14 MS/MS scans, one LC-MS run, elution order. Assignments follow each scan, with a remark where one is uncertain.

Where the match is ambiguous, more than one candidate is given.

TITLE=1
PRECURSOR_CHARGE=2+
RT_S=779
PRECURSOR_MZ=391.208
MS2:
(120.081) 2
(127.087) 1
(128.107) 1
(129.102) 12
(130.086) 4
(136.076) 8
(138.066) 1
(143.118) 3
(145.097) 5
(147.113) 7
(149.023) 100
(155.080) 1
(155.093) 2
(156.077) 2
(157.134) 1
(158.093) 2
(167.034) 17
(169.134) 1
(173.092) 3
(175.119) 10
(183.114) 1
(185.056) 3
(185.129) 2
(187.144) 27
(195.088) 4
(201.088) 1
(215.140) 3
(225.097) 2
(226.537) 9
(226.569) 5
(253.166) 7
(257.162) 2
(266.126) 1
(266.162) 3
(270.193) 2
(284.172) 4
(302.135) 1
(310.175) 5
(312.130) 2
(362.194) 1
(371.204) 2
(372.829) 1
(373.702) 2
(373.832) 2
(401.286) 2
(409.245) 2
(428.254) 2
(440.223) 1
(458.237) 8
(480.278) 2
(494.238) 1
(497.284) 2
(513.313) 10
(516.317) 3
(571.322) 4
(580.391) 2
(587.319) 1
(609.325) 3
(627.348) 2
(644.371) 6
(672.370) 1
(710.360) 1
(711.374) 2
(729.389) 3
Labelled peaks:
y1 147.113
y2 310.175
y3 409.245
y4 480.278
y5 609.325
b2 173.092
b3 302.135
y1-H2O 129.102
y1-NH3 130.086
b2-H2O 155.080
a2 145.097
immonium Y 136.076
Best match: ATEAVYK 90%

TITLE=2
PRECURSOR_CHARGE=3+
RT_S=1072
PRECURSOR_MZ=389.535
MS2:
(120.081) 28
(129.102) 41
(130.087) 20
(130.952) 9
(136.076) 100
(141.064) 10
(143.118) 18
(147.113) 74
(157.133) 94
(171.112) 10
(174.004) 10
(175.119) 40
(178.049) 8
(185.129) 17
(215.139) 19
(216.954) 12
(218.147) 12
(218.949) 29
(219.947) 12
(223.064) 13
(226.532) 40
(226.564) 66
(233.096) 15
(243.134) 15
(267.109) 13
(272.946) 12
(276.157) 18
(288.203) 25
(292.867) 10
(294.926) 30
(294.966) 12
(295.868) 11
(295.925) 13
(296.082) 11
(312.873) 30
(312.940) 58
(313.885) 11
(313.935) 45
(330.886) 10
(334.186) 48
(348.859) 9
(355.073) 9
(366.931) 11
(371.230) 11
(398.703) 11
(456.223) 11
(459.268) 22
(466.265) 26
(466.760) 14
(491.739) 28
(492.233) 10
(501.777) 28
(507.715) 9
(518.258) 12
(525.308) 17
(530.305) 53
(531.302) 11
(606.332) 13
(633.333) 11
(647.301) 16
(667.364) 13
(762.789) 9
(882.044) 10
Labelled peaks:
y1 175.119
y4 459.268
y5 530.305
y6 667.364
y6++ 334.186
y7++ 398.703
y8++ 456.223
y9++ 491.739
b2 185.129
a2 157.133
Best match: AIADEHANLGR 99%

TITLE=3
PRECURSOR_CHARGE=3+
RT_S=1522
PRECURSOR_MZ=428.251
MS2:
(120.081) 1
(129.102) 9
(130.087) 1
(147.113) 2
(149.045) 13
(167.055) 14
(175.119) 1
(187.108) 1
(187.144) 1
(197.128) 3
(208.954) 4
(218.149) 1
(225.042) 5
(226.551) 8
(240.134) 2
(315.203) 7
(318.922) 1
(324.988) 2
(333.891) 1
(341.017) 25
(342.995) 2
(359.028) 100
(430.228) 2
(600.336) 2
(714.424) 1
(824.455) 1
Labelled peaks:
y1 147.113
y2 218.149
y3 315.203
y4 430.228
y6 600.336
y1-H2O 129.102
y1-NH3 130.087
y8-NH3 824.455
Best match: IAEKQLGIDPAK 90%

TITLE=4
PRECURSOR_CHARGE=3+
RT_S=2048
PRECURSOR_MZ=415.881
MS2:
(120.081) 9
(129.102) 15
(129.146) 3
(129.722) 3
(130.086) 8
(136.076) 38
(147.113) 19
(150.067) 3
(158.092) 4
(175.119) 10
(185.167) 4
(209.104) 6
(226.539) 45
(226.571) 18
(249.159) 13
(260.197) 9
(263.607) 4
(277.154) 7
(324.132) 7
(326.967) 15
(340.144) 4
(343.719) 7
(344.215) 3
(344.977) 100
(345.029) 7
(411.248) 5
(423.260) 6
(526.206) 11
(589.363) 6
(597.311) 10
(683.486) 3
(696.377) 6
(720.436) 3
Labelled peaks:
y1 147.113
y2 260.197
y3 423.260
y6 720.436
b3 340.144
b5 526.206
b5++ 263.607
y1-H2O 129.102
y1-NH3 130.086
int(HAD) 324.132
immonium Y 136.076
Best match: MAHADPSLYIK 99%

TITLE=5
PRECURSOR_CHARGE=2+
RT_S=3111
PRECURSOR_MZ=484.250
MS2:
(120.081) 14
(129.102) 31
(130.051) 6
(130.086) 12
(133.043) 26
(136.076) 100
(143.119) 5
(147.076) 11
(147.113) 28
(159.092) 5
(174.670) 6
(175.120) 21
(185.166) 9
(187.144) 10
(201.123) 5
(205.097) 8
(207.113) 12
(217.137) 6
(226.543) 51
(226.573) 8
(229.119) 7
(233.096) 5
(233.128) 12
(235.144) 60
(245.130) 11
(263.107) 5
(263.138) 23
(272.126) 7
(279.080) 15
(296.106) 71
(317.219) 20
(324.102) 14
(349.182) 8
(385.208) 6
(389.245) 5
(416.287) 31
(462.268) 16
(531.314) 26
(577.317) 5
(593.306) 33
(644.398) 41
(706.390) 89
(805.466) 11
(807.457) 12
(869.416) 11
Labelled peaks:
y1 147.113
y3 317.219
y4 416.287
y5 531.314
y6 644.398
y7 807.457
b2 324.102
y1-H2O 129.102
y1-NH3 130.086
a1 133.043
a2 296.106
int(LD-CO) 201.123
int(LD) 229.119
int(DVG) 272.126
int(LDVG) 385.208
immonium Y 136.076
Best match: C[+57.0215]YLDVGLK 99%
Further peaks fit a co-eluting peptide: YVLMLSSR (2+, m/z 484.77): y1 175.120, b2 263.138, y3 349.182, y4 462.268, y5 593.306, y6 706.390, y7 805.466

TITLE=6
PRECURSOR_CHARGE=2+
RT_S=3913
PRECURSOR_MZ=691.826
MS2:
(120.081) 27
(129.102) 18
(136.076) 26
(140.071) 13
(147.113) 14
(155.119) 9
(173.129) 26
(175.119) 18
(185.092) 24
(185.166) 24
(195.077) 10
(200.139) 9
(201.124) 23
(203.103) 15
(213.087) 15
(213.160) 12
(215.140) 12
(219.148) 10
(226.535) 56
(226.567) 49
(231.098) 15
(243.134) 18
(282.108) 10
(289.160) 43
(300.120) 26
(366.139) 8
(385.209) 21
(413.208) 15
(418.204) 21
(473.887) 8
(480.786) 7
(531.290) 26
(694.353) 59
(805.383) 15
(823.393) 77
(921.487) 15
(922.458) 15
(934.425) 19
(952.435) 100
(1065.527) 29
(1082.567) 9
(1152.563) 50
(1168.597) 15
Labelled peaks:
y1 175.119
y2 289.160
y3 418.204
y4 531.290
y5 694.353
y6 823.393
y7 952.435
y8 1065.527
y9 1152.563
b2 231.098
y6-H2O 805.383
y7-H2O 934.425
b2-H2O 213.087
b3-H2O 300.120
b4-H2O 413.208
a2 203.103
int(SL-CO) 173.129
int(SL) 201.124
int(LE-CO) 215.140
int(LE) 243.134
immonium Y 136.076
Best match: ETSLEEYLENR 99%

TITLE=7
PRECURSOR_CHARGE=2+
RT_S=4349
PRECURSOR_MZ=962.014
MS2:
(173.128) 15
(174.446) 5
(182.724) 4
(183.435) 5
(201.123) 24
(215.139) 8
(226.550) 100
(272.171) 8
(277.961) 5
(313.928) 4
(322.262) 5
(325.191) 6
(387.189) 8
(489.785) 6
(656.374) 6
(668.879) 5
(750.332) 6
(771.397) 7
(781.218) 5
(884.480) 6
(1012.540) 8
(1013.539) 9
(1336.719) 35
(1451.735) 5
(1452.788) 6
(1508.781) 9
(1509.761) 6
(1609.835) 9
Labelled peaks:
y2 272.171
y6 656.374
y7 771.397
y8 884.480
y9 1012.540
y12 1336.719
y13 1451.735
y14 1508.781
b2 201.123
a2 173.128
int(IT) 215.139
int(ITGD) 387.189
y9 13C 1013.539
Best match: TVITGDPNLQLDEVGVPR 99%

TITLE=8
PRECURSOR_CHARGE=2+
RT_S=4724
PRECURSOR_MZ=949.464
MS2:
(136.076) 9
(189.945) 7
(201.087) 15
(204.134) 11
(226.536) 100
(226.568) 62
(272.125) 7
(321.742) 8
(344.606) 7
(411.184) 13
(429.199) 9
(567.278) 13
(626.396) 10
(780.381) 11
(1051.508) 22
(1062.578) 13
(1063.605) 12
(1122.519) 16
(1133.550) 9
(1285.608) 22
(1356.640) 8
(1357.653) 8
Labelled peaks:
y2 204.134
y5 567.278
y7 780.381
y10 1051.508
y12 1285.608
y13 1356.640
b2 201.087
b4 429.199
b4-H2O 411.184
int(GVD) 272.125
immonium Y 136.076
y13 13C 1357.653
Best match: EALDLAYAGVDNVSFEGK 90%

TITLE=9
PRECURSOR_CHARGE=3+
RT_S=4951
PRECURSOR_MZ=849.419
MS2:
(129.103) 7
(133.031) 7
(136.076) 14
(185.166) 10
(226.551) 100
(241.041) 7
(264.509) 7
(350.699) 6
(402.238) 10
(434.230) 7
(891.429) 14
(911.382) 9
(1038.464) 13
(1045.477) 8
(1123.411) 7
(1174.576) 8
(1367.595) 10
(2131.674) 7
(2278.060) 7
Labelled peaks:
y4 434.230
y8 891.429
y9 1038.464
y12 1367.595
y11-CH4SO 1174.576
a2 185.166
Best match: VLSANAEAPLNVESIM[+15.9949]NDIDATSR 60%

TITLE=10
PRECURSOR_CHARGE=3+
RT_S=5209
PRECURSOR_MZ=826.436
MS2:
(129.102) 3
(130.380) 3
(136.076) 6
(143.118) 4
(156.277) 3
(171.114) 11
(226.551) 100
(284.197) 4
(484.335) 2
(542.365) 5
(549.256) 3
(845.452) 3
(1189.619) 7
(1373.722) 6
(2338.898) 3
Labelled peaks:
y5 542.365
y11 1189.619
y13 1373.722
b2 171.114
b3 284.197
y1-H2O 129.102
a2 143.118
immonium Y 136.076
Best match: VAILDDYQSVALTSADWSPLKGK 60%

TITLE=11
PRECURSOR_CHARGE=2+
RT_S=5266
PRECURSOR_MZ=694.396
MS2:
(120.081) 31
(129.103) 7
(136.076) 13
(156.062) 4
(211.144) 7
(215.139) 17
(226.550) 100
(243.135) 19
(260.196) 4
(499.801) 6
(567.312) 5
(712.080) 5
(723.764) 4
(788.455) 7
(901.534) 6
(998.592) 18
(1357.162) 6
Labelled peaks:
y7 788.455
y8 901.534
y9 998.592
y9++ 499.801
b2 243.135
y1-H2O 129.103
a2 215.139
int(PLVQE) 567.312
immonium F 120.081
Best match: ELFPLVQEITAK 90%

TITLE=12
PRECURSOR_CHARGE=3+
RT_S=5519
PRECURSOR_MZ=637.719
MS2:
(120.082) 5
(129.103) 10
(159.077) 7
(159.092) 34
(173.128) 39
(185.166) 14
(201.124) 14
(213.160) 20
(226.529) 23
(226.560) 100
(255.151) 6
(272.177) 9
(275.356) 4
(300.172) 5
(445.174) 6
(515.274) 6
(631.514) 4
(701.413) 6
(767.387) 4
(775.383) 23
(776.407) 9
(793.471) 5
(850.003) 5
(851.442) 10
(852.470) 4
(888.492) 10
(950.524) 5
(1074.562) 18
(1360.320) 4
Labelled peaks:
y8 851.442
y9 950.524
y13++ 701.413
y15++ 793.471
y16++ 850.003
b2 213.160
a2 185.166
immonium F 120.082
Best match: VILPSPIKLVSGFASLNR 90%

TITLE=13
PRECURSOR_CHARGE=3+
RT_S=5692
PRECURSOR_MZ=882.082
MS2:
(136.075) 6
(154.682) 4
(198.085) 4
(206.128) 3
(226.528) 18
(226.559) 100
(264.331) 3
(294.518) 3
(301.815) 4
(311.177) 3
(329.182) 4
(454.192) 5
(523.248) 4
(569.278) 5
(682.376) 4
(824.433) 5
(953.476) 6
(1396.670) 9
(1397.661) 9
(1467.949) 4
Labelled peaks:
y5 569.278
y8 824.433
y9 953.476
y14 1396.670
b5-H2O 454.192
immonium Y 136.075
Best match: EGGIDVYWDNVGGESLEAALDAAHR 60%

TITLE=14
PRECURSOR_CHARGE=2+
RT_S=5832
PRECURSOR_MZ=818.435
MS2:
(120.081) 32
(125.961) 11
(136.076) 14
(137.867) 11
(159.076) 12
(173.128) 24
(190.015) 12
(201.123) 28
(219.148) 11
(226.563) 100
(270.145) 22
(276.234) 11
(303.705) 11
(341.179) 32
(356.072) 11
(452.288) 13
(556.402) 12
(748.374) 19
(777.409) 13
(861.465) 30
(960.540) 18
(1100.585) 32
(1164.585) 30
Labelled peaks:
y7 748.374
y8 861.465
y9 960.540
y11 1164.585
b2 201.123
y11-CH4SO 1100.585
b3-H2O 270.145
b4-H2O 341.179
a2 173.128
Best match: SLSALGM[+15.9949]VINALTDSK 90%

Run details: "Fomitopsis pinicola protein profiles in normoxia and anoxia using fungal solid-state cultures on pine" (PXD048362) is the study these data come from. This one is from Fomitopsis pinicola. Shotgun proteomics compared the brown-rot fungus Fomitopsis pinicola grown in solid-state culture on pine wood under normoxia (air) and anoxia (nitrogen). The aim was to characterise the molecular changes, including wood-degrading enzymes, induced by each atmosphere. Enzymatic digestion was performed using trypsin. Run on Orbitrap Exploris 480.